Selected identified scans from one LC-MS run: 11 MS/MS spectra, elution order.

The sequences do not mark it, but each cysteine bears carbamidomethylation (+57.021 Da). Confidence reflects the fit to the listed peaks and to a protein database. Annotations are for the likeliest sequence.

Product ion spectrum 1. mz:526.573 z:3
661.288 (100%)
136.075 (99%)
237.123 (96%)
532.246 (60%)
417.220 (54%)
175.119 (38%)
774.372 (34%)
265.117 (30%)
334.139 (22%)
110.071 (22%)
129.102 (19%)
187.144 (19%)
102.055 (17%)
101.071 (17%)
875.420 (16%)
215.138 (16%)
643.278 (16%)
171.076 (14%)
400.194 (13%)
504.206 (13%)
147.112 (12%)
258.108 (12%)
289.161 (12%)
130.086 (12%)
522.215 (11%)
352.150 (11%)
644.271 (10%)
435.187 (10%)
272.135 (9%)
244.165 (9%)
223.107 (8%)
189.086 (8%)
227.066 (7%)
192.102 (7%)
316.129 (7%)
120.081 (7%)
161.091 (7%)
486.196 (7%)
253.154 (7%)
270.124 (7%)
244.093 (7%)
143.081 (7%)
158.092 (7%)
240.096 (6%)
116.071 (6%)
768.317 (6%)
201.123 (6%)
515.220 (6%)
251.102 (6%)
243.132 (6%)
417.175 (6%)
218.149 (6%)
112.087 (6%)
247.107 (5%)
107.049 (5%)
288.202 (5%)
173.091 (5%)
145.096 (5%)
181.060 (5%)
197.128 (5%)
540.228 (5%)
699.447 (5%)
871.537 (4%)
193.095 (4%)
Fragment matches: 175.119 is y1 +R, 289.161 is y2 +N, 417.220 is y3 +Q, 532.246 is y4 +D, 661.288 is y5 +E, 774.372 is y6 +L, 875.420 is y7 +T, 265.117 is b2 +TY, 352.150 is b3 +S, 540.228 is b5 +TS, 158.092 is y1-NH3, 272.135 is y2-NH3, 400.194 is y3-NH3, 515.220 is y4-NH3, 643.278 is y5-H2O, 247.107 is b2-H2O, 334.139 is b3-H2O, 435.187 is b4-H2O, 522.215 is b5-H2O, 237.123 is a2, 161.091 is ST-CO internal, 171.076 is ST-H2O internal, 187.144 is TL-CO internal, 189.086 is ST internal, 197.128 is TL-H2O internal, 215.138 is TL internal, 223.107 is YS-CO internal, 243.132 is LE internal, 244.093 is DQ internal, 251.102 is YS internal, 101.071 is Imm-Q, 102.055 is Imm-E, 112.087 is Imm-R-NH3, 136.075 is Imm-Y
Peptide: TYSTSYTLEDQNR
Estimated probability: 99%
Alternatives: none in contention
Intensity explained: 77%; Bonds covered: 10 of 12; Source protein: UDP-glucuronosyltransferase 1A10 (UGT1A10, Q9HAW8)

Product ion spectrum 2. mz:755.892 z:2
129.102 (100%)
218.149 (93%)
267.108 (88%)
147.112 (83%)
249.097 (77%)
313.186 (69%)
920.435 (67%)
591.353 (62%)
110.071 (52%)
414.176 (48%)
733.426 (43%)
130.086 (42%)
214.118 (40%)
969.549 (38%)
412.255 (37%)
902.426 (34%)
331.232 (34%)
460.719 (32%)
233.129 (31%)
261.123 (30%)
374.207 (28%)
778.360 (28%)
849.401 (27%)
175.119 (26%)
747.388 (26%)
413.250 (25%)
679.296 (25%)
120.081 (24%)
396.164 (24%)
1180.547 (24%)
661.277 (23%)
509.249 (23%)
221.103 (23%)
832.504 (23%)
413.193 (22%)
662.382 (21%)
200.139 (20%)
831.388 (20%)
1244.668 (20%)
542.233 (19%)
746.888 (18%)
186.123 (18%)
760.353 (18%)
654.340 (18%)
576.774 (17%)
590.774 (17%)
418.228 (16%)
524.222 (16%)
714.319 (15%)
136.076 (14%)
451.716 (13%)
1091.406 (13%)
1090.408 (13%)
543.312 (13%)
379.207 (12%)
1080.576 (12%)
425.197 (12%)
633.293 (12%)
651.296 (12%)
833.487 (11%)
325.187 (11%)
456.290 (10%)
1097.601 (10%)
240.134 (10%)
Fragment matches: 147.112 is y1 +K, 218.149 is y2 +A, 331.232 is y3 +I, 591.353 is y5 +PY, 662.382 is y6 +A, 733.426 is y7 +A, 832.504 is y8 +V, 969.549 is y9 +H, 1097.601 is y10 +Q, 1244.668 is y11 +F, 267.108 is b2 +EH, 414.176 is b3 +F, 542.233 is b4 +Q, 679.296 is b5 +H, 778.360 is b6 +V, 849.401 is b7 +A, 425.197 is b7++, 920.435 is b8 +A, 460.719 is b8++, 509.249 is b9++ +P, 1180.547 is b10 +Y, 590.774 is b10++, 129.102 is y1-H2O, 130.086 is y1-NH3, 200.139 is y2-H2O, 1080.576 is y10-NH3, 249.097 is b2-H2O, 396.164 is b3-H2O, 524.222 is b4-H2O, 661.277 is b5-H2O, 760.353 is b6-H2O, 831.388 is b7-H2O, 902.426 is b8-H2O, 451.716 is b8-H2O++, 651.296 is a5, 746.888 is parent-H2O++, 747.388 is parent-NH3++, 233.129 is PY-CO internal, 240.134 is AAP internal, 261.123 is PY internal, 374.207 is PYI internal, 379.207 is HVAA internal, 413.193 is HFQ internal, 110.071 is Imm-H, 120.081 is Imm-F, 136.076 is Imm-Y
Peptide: EHFQHVAAPYIAK
Estimated probability: 99%
Alternatives: none in contention
Intensity explained: 80%; Bonds covered: 11 of 12; Source protein: Activity-dependent neuroprotector homeobox protein (ADNP, Q9H2P0)

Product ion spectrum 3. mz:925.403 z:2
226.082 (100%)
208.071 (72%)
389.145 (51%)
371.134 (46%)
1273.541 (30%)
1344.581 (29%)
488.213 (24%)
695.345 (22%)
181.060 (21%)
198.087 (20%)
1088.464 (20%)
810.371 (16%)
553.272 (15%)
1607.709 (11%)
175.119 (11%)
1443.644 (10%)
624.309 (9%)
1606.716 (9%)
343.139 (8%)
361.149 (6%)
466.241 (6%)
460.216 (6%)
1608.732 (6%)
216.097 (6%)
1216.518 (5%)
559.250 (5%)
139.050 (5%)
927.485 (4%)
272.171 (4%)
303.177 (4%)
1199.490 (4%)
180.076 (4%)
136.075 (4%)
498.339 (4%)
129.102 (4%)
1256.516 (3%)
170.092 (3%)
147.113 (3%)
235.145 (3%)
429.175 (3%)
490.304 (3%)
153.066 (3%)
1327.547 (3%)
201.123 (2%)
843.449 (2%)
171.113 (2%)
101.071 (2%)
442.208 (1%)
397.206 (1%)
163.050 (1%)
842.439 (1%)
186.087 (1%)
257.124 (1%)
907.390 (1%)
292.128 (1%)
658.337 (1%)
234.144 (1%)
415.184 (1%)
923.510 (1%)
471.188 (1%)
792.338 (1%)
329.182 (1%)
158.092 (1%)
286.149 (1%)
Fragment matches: 175.119 is y1 +R, 303.177 is y2 +Q, 466.241 is y3 +Y, 553.272 is y4 +S, 624.309 is y5 +A, 695.345 is y6 +A, 810.371 is y7 +D, 1088.464 is y9 +YD, 1216.518 is y10 +Q, 1273.541 is y11 +G, 1344.581 is y12 +A, 1443.644 is y13 +V, 1606.716 is y14 +Y, 158.092 is y1-NH3, 286.149 is y2-NH3, 1199.490 is y10-NH3, 1256.516 is y11-NH3, 1327.547 is y12-NH3, 226.082 is b2-H2O, 389.145 is b3-H2O, 488.213 is b4-H2O, 559.250 is b5-H2O, 907.390 is b8-H2O, 216.097 is a2, 171.113 is VA internal, 186.087 is GQ internal, 257.124 is AGQ internal, 292.128 is QY internal, 101.071 is Imm-Q, 136.075 is Imm-Y, 1607.709 is y14 M+1
Peptide: (+42.01)-NSYVAGQYDDAASYQR
Estimated probability: 99%
Alternatives: none in contention
Intensity explained: 62%; Bonds covered: 13 of 15; Source protein: Glucose-6-phosphate 1-dehydrogenase (G6PD, P11413)

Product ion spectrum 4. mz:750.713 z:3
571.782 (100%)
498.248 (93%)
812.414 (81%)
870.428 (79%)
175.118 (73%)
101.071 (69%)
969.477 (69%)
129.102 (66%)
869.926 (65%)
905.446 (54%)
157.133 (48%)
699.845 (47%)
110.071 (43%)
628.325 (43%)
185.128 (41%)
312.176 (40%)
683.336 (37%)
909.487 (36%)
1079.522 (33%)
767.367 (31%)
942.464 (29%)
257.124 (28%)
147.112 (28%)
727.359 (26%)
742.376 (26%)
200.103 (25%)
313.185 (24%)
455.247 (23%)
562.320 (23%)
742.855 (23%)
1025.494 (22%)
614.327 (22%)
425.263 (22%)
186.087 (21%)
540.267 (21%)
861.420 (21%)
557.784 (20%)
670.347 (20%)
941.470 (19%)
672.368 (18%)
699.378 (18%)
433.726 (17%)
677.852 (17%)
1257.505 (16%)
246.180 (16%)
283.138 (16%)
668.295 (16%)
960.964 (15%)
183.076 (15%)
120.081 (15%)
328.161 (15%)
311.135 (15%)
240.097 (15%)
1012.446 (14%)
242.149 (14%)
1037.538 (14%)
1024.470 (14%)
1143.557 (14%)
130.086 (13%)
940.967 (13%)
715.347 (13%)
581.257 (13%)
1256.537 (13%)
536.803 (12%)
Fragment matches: 175.118 is y1 +R, 312.176 is y2 +H, 425.263 is y3 +I, 562.320 is y4 +H, 699.378 is y5 +H, 942.464 is y7 +EN, 1079.522 is y8 +H, 540.267 is y8++, 670.347 is y10++ +FL, 727.359 is y11++ +N, 812.414 is y13++ +GI, 869.926 is y14++ +N(+0.98), 905.446 is y15++ +A, 940.967 is y16++ +A, 969.477 is y17++ +G, 185.128 is b2 +IA, 313.185 is b3 +Q, 861.420 is y14-NH3++, 767.367 is b15-H2O++, 157.133 is a2, 186.087 is QG internal, 200.103 is AQ internal, 257.124 is AQG internal, 328.161 is AQGA internal, 101.071 is Imm-Q, 110.071 is Imm-H, 120.081 is Imm-F, 870.428 is y14++ M+1, 941.470 is y16++ M+1
Peptide: IAQGAAN(+0.98)GINFLHENHHIHR
Estimated probability: 99%
Alternatives: none in contention
Intensity explained: 54%; Bonds covered: 15 of 19; Source protein: Interleukin-1 receptor-associated kinase 4 (IRAK4, Q9NWZ3)

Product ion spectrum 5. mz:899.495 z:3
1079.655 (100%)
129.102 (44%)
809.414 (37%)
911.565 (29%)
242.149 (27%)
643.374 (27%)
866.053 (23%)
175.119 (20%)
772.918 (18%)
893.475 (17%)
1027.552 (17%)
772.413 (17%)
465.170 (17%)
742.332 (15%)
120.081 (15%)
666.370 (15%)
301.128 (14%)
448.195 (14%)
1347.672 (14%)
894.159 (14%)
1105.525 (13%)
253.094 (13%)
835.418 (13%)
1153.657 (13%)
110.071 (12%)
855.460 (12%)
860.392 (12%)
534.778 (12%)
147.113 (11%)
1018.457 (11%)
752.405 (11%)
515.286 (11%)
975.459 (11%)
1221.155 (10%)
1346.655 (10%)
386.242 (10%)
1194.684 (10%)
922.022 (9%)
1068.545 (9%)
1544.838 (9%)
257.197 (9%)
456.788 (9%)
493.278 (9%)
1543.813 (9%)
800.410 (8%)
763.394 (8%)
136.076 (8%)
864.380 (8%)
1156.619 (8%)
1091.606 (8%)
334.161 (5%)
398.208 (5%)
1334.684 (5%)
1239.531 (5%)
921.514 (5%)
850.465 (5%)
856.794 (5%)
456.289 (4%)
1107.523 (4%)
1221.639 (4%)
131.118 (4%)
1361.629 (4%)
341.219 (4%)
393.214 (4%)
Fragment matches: 175.119 is y1 +R, 911.565 is y8, 456.289 is y8++, 1079.655 is y10 +PA, 1194.684 is y11 +D, 666.370 is y12++ +H, 1543.813 is y14 +PD, 772.413 is y14++, 921.514 is y17++ +GKI, 1027.552 is y19++ +PN(+0.98), 1091.606 is y20++ +K, 856.794 is y23+++ +KEE, 257.197 is b2 +KK, 129.102 is b2++, 386.242 is b3 +E, 515.286 is b4 +E, 643.374 is b5 +K, 855.460 is b7 +PN(+0.98), 1153.657 is b10 +GKI, 809.414 is b14++, 800.410 is b14-H2O++, 253.094 is DH internal, 465.170 is PDHD internal, 110.071 is Imm-H, 772.918 is y14++ M+1, 922.022 is y17++ M+1
Peptide: KKEEKPN(+0.98)GKIPDHDPAPNVTVLLR
Estimated probability: 90%
Alternatives: none in contention
Intensity explained: 55%; Bonds covered: 12 of 23; Source protein: Ribosome-binding protein 1 (RRBP1, Q9P2E9)

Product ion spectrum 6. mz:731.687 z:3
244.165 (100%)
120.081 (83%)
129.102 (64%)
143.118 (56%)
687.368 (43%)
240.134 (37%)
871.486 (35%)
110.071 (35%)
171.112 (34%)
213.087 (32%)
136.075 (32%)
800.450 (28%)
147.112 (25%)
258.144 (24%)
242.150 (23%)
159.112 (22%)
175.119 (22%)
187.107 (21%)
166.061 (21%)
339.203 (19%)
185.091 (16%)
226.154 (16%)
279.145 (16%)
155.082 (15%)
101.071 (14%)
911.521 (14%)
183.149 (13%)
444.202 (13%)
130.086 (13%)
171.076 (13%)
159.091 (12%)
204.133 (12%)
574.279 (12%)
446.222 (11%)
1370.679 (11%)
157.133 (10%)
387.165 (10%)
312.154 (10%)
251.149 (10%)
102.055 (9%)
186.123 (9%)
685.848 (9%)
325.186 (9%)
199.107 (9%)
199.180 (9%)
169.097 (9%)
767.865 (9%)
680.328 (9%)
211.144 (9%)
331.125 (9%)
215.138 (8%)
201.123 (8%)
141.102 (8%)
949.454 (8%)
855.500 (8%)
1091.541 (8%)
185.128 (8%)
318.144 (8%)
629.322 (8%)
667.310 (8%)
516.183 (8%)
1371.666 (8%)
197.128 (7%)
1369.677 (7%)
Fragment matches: 147.112 is y1 +K, 244.165 is y2 +P, 446.222 is y4 +SD, 574.279 is y5 +Q, 687.368 is y6 +L, 800.450 is y7 +I, 871.486 is y8 +A, 171.112 is b2 +AV, 258.144 is b3 +S, 129.102 is y1-H2O, 130.086 is y1-NH3, 226.154 is y2-H2O, 240.134 is b3-H2O, 339.203 is b4-H2O, 143.118 is a2, 157.133 is AI-CO internal, 159.112 is VS-CO internal, 169.097 is VS-H2O internal, 185.091 is PS internal, 185.128 is AI internal, 187.107 is VS internal, 213.087 is DP internal, 242.150 is LQ internal, 331.125 is QSD internal, 516.183 is PSGCN internal, 101.071 is Imm-Q, 120.081 is Imm-F
Peptide: AVSVSTDPSGCNFAILQSDPK
Estimated probability: 90%
Alternatives: none in contention
Intensity explained: 64%; Bonds covered: 9 of 20; Source protein: Inhibitor of Bruton tyrosine kinase (IBTK, Q9P2D0)

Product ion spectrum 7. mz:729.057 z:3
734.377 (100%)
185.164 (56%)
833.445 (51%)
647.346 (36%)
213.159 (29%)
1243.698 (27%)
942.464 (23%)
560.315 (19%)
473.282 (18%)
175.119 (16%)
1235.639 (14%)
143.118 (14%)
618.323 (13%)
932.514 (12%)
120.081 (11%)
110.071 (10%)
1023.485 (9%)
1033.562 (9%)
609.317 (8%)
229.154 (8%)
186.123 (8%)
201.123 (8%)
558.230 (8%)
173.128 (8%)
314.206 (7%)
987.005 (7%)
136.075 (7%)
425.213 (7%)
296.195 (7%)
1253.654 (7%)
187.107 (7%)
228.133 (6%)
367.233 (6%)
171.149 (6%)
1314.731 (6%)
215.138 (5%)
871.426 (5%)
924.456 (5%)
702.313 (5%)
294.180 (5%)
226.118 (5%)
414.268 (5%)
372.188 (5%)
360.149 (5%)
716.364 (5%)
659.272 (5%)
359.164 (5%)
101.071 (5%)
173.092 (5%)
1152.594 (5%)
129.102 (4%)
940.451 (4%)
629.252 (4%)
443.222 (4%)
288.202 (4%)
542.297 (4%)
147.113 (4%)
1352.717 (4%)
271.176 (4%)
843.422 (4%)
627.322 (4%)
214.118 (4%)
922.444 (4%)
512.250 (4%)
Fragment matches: 175.119 is y1 +R, 288.202 is y2 +I, 473.282 is y4 +GQ, 560.315 is y5 +S, 833.445 is y8 +VSS, 932.514 is y9 +V, 1033.562 is y10 +T, 1243.698 is y12 +PL, 1314.731 is y13 +A, 987.005 is y19++, 213.159 is b2 +VL, 314.206 is b3 +T, 734.377 is b7, 871.426 is b8 +H, 942.464 is b9 +A, 1152.594 is b11 +PL, 1253.654 is b12 +T, 627.322 is b12++, 1352.717 is b13 +V, 271.176 is y2-NH3, 296.195 is b3-H2O, 367.233 is b4-H2O, 716.364 is b7-H2O, 924.456 is b9-H2O, 1235.639 is b12-H2O, 618.323 is b12-H2O++, 185.164 is a2, 173.092 is TA internal, 173.128 is TV-CO internal, 187.107 is VS internal, 201.123 is TV internal, 215.138 is LT internal, 360.149 is SSGQ internal, 101.071 is Imm-Q, 110.071 is Imm-H, 120.081 is Imm-F
Peptide: VLTAFDSHAPLTVVSSSGQIR
Estimated probability: 99%
Alternatives: none in contention
Intensity explained: 73%; Bonds covered: 12 of 20; Source protein: Low-density lipoprotein receptor-related protein 12 (LRP12, Q9Y561)

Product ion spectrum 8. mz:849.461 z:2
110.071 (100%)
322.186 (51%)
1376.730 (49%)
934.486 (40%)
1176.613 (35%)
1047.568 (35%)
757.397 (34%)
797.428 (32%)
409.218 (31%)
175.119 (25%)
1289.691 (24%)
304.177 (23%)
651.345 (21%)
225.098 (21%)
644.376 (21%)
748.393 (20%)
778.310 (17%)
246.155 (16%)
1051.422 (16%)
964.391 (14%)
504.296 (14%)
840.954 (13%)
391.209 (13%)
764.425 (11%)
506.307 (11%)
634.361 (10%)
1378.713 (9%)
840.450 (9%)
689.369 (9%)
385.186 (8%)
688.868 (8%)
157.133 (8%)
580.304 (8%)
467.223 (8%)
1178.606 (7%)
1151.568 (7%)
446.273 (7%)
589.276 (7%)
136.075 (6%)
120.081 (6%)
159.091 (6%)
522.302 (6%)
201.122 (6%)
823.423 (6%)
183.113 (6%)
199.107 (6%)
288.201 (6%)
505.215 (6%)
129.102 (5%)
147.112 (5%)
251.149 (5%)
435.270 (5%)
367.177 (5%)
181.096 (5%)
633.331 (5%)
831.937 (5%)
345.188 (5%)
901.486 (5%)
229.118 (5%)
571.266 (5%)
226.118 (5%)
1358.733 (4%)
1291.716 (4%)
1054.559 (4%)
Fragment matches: 175.119 is y1 +R, 288.201 is y2 +L, 435.270 is y3 +F, 506.307 is y4 +A, 634.361 is y5 +Q, 797.428 is y6 +Y, 934.486 is y7 +H, 1047.568 is y8 +L, 1176.613 is y9 +E, 1289.691 is y10 +L, 1376.730 is y11 +S, 688.868 is y11++, 757.397 is y12++ +H, 322.186 is b3 +ALH, 409.218 is b4 +S, 522.302 is b5 +L, 651.345 is b6 +E, 764.425 is b7 +L, 901.486 is b8 +H, 748.393 is y12-H2O++, 304.177 is b3-H2O, 391.209 is b4-H2O, 504.296 is b5-H2O, 633.331 is b6-H2O, 157.133 is a2, 840.450 is parent-H2O++, 183.113 is SL-H2O internal, 201.122 is SL internal, 225.098 is HS internal, 251.149 is LH internal, 467.223 is HSLE internal, 110.071 is Imm-H, 120.081 is Imm-F, 136.075 is Imm-Y, 689.369 is y11++ M+1, 840.954 is parent-H2O++ M+1
Peptide: ALHSLELHYQAFLR
Estimated probability: 99%
Alternatives: none in contention
Intensity explained: 77%; Bonds covered: 12 of 13; Source protein: Plectin (PLEC, Q15149)

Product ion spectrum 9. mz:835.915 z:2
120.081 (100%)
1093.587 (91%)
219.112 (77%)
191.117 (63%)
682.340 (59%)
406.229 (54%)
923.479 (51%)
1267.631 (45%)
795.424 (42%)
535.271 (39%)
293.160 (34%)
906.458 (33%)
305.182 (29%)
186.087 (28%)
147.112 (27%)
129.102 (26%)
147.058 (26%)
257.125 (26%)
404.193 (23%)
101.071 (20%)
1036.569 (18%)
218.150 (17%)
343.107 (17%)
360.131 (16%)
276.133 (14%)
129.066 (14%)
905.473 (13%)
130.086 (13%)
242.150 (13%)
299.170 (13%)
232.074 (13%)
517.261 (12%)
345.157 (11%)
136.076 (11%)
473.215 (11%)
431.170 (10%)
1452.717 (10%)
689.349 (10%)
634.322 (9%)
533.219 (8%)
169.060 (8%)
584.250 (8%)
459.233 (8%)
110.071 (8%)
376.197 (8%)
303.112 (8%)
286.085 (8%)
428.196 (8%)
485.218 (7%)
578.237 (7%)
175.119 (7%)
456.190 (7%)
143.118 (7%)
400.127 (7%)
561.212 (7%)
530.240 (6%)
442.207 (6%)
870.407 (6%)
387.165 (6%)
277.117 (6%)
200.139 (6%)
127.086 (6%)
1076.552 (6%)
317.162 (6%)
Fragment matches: 147.112 is y1 +K, 218.150 is y2 +A, 305.182 is y3 +S, 406.229 is y4 +T, 535.271 is y5 +E, 682.340 is y6 +F, 795.424 is y7 +L, 923.479 is y8 +Q, 1036.569 is y9 +I, 1093.587 is y10 +G, 578.237 is b5, 129.102 is y1-H2O, 130.086 is y1-NH3, 200.139 is y2-H2O, 517.261 is y5-H2O, 905.473 is y8-H2O, 906.458 is y8-NH3, 1076.552 is y10-NH3, 561.212 is b5-NH3, 129.066 is AG internal, 186.087 is GQ internal, 242.150 is IQ internal, 257.125 is AGQ internal, 277.117 is FE internal, 299.170 is GIQ internal, 101.071 is Imm-Q, 120.081 is Imm-F
Peptide: (+43.01)-FAGQMGIQLFETSAK
Estimated probability: 99%
Alternatives: none in contention
Intensity explained: 59%; Bonds covered: 10 of 14; Source protein: Ras-related protein Rab-35 (RAB35, Q15286)

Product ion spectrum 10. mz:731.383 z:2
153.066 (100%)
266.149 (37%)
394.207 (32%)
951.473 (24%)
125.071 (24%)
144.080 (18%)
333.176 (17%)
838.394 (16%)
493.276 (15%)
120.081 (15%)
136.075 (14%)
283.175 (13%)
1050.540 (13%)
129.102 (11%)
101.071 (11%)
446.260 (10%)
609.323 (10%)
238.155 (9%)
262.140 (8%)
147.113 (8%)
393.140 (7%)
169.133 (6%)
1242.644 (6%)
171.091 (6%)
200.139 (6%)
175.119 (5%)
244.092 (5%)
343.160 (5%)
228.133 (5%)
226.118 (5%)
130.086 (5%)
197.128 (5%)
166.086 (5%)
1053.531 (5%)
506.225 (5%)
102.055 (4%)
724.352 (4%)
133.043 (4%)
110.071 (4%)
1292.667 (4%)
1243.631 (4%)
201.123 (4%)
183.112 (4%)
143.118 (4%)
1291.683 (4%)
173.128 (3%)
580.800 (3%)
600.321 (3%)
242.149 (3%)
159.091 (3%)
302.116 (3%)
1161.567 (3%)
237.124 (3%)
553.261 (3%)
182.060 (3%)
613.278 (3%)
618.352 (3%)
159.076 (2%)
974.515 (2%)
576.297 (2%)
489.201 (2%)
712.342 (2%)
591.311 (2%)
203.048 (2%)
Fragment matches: 147.113 is y1 +K, 262.140 is y2 +D, 333.176 is y3 +A, 446.260 is y4 +L, 609.323 is y5 +Y, 724.352 is y6 +D, 838.394 is y7 +N, 951.473 is y8 +L, 1050.540 is y9 +V, 1291.683 is y11 +LQ, 129.102 is y1-H2O, 130.086 is y1-NH3, 591.311 is y5-H2O, 1161.567 is y10-NH3, 580.800 is y10-H2O++, 153.066 is b2-H2O, 266.149 is b3-H2O, 394.207 is b4-H2O, 493.276 is b5-H2O, 200.139 is QV-CO internal, 228.133 is QV internal, 242.149 is LQ internal, 343.160 is LND internal, 393.140 is NDY internal, 506.225 is LNDY internal, 101.071 is Imm-Q, 136.075 is Imm-Y
Peptide: (+42.01)-AGLQVLNDYLADK
Estimated probability: 99%
Alternatives: none in contention
Intensity explained: 66%; Bonds covered: 10 of 12; Source protein: Elongation factor 1-beta (EEF1B2, P24534)

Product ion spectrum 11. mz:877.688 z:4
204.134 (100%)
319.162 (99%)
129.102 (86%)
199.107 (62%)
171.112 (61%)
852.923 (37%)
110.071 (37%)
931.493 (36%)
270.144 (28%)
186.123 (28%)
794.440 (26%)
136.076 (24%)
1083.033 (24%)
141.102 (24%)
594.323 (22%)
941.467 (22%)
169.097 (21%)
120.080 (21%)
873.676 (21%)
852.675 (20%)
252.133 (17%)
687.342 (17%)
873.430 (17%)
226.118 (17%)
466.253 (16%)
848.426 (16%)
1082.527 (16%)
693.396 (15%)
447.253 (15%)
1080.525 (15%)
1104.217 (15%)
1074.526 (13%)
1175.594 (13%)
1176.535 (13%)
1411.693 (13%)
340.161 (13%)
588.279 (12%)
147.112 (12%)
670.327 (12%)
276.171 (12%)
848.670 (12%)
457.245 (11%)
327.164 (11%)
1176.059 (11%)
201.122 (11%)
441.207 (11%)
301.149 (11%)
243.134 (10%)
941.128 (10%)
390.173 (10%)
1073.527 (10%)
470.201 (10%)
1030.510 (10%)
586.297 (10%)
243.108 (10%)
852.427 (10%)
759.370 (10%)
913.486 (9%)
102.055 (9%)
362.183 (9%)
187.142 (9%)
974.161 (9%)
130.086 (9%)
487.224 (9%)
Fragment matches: 147.112 is y1 +K, 204.134 is y2 +G, 319.162 is y3 +N(+0.98), 447.253 is y4 +K, 594.323 is y5 +F, 693.396 is y6 +V, 794.440 is y7 +T, 931.493 is y8 +H, 466.253 is y8++, 1082.527 is y19++, 941.128 is y25+++, 974.161 is y26+++ +V, 852.427 is y31++++, 199.107 is b2 +TP, 270.144 is b3 +A, 327.164 is b4 +G, 441.207 is b5 +N, 588.279 is b6 +F, 687.342 is b7 +V, 1030.510 is b10 +TLE, 1176.059 is b22++, 129.102 is y1-H2O, 130.086 is y1-NH3, 186.123 is y2-H2O, 301.149 is y3-H2O, 913.486 is y8-H2O, 457.245 is y8-H2O++, 1073.527 is y19-H2O++, 252.133 is b3-H2O, 670.327 is b7-NH3, 171.112 is a2, 873.430 is parent-NH3++++, 141.102 is PA-CO internal, 169.097 is PA internal, 201.122 is VT internal, 226.118 is PAG internal, 243.108 is AGN internal, 243.134 is LE internal, 276.171 is FK internal, 340.161 is PAGN internal, 390.173 is AGNF internal, 586.297 is PAGNFV internal, 102.055 is Imm-E, 110.071 is Imm-H, 120.080 is Imm-F, 136.076 is Imm-Y, 852.675 is y31++++ M+1, 852.923 is y31++++ M+2, 873.676 is parent-NH3++++ M+1, 941.467 is y25+++ M+1, 1083.033 is y19++ M+1
Peptide: TPAGNFVTLEEGKGDLEEYGQDLLHTVFKN(+0.98)GK
Estimated probability: 99%
Alternatives: none in contention
Intensity explained: 88%; Bonds covered: 18 of 31; Source protein: Nicotinamide phosphoribosyltransferase (NAMPT, P43490)

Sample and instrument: The sample was obtained from Homo sapiens. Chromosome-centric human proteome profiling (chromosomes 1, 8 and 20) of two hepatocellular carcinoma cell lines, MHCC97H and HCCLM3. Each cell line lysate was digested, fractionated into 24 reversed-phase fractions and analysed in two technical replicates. Fragmented using HCD.